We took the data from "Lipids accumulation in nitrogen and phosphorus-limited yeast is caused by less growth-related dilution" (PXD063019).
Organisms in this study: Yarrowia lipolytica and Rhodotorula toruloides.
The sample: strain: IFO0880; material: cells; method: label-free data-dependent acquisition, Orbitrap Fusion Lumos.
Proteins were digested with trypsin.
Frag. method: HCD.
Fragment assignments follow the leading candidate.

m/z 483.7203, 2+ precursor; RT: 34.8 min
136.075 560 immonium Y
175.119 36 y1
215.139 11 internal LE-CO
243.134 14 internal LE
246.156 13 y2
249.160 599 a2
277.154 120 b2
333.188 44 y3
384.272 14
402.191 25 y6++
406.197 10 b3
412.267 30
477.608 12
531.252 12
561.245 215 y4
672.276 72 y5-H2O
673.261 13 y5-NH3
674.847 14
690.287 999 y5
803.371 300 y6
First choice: YLEC(nem)SAR (firm)
Mods: N-ethylmaleimide on C4; Monoisotopic mass: 965.4277 Da; Intensity explained: 97%; Bonds covered: 6 of 6; Residues the ladder does not order: none